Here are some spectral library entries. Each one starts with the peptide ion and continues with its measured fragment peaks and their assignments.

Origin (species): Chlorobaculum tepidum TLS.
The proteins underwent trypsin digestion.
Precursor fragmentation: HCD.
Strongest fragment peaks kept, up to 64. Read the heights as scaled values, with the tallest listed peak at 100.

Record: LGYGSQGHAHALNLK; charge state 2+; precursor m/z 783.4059
181.170 7
193.097 11
198.653 7
199.107 10
199.180 8
201.086 10
201.123 10
207.113 12
212.103 10
213.159 14
225.083 9
228.133 11
245.165 11
249.159 26
260.196 15 y2
273.159 10
277.156 13
278.113 10 internal GYG
286.140 19
289.154 20
294.148 18
320.125 10
334.176 100 b3
343.160 14
343.235 9
361.067 10
372.171 9
387.202 16
392.182 29 b8-NH3^2+
405.212 11
415.197 10
436.224 13
445.208 10
449.203 13
485.308 10
490.228 11
549.311 11
558.363 16 y5
560.898 10
582.797 11
596.798 16 b12^2+
625.297 13
653.291 14
653.816 15 b13^2+
669.359 29
695.418 19 y6
698.354 12 y13^2+
718.357 14 y14-NH3^2+
719.423 12
733.357 38
805.429 28
853.401 12 b9-H2O
876.495 11
901.312 12
960.541 17 y9
1003.133 15
1003.371 12
1008.465 18 b10
1079.498 16 b11
1175.629 11 y11
1232.651 12 y12
Posterior probability: 0.90

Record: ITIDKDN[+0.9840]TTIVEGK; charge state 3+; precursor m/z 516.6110
182.092 6
186.124 10 y2-H2O
187.071 6 internal EG
187.108 6 y2-NH3
187.144 100 a2
197.129 12 b2-H2O
201.123 10 internal ID-CO
204.134 63 y2
215.139 45 b2
217.082 12 internal N[+0.9840]T
226.119 16
226.155 9
229.118 8 internal ID
244.130 17 internal DK
244.166 43
260.197 7
289.162 10
297.120 7
298.104 15
304.161 6
315.167 44 y3-H2O
330.167 6 internal TID
333.178 30 y3
341.147 11
341.181 6
355.209 6
358.211 8
359.158 8 internal DKD
369.142 17
396.169 6
432.247 46 y4
434.216 25
474.185 7 internal DKDN[+0.9840]
484.259 16
507.264 38
511.195 15
528.230 6
545.332 19 y5
547.301 38
553.294 19 y10^2+
557.220 5
562.302 6
610.807 26 y11^2+
624.283 7
625.283 15
646.374 26 y6
667.350 18 y12^2+
688.319 10
717.403 15
717.874 21 y13^2+
738.368 7
747.428 11 y7
789.364 11
831.522 9
832.435 20
836.501 8
862.454 13 y8
890.411 5
903.464 5
977.483 38 y9
985.491 7 b9-H2O
1003.503 8 b9
1105.580 9 y10
1220.610 22 y11
Posterior probability: 0.99

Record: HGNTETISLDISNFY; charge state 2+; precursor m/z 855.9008
183.113 16
185.128 24
191.118 16
195.087 17 b2
197.128 21
201.123 39
202.082 18
212.102 25
213.087 35
219.112 78
229.118 22
233.164 80
234.123 16
240.134 16
246.155 55
256.129 17
258.144 25
261.159 41
276.155 22
286.139 16
290.150 39
304.131 15
316.150 22 internal SLD
326.171 18
327.130 15
327.166 18
329.149 34 y2
333.213 17
361.183 15
375.203 25
441.198 21
472.276 37
517.310 17
522.260 17
529.334 33
539.222 19 b5
547.261 28
622.258 18 b6-H2O
640.270 25 b6
662.285 20
733.385 28
753.352 39 b7
797.389 34
809.414 15
822.373 44 b8-H2O
826.441 89
840.384 18 b8
875.398 26
940.529 20
947.485 29
953.467 19 b9
958.439 32
1011.483 24
1022.434 16
1050.487 20 b10-H2O
1057.498 22
1068.495 100 b10
1086.593 20
1087.600 41
1128.537 15
1243.567 28
1250.602 16 b12-H2O
1272.642 28
1336.644 37
Posterior probability: 0.99

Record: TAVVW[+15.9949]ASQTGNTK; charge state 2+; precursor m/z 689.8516
184.012 7
185.165 9
199.021 8
224.722 7
227.139 22
241.129 17
246.124 15 internal W[+15.9949]A-CO
246.180 8
248.161 8 y2
256.430 8
260.140 8
261.710 7
262.139 10
272.160 86 b3
274.118 8 internal W[+15.9949]A
285.123 12
288.135 9
302.150 14 internal VW[+15.9949]
349.454 7
371.228 9 b4
399.667 8
419.224 25 y4
419.772 8
429.711 7
460.287 12
464.197 9
474.234 7
495.738 14 y9-H2O^2+
504.740 11 y9^2+
520.272 30 y5
541.750 8
587.279 16
625.342 61
646.303 9
648.329 18 y6
657.338 51
657.840 53
686.974 8
735.364 58 y7
736.356 11
752.417 8
806.399 100 y8
860.430 12
904.086 9
924.414 11
965.506 23
990.467 12 y9-H2O
993.989 9
995.462 11
1001.602 8
1001.829 9
1001.947 10
1003.470 13
1008.474 100 y9
1028.511 21
1089.518 9
1092.510 16
1107.543 54 y10
1167.561 14
1206.613 11 y11
Posterior probability: 0.90

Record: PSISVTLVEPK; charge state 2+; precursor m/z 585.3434
185.092 74 b2
185.128 94
185.165 17
187.071 19
187.108 15
187.144 14
189.087 11
201.123 23
204.134 19
213.160 13
215.102 45
215.139 14
226.155 17 y2-H2O
229.118 16
239.212 19
242.114 26
244.165 100 y2
258.108 16
258.145 12
270.145 11
280.166 26 b3-H2O
284.197 13
286.140 22
298.176 11 b3
301.130 22
302.098 31
327.203 12
328.187 10
351.203 19
355.198 36 y3-H2O
359.120 16
367.198 17 b4-H2O
371.193 10
373.136 22
373.209 14 y3
383.230 16
385.209 11 b4
399.224 13
401.167 34
401.240 12 internal ISVT
458.310 17
472.204 13
592.288 12
593.292 22
608.294 10
609.296 11
611.342 10
616.341 10
644.410 15
645.412 19
686.410 37 y6
715.411 18
773.452 12
774.457 14
785.479 16 y7
811.419 18
845.492 11
872.511 69 y8
910.483 10
946.541 11
985.594 32 y9
1032.570 12
1033.573 23
1072.629 45 y10
Posterior probability: 0.99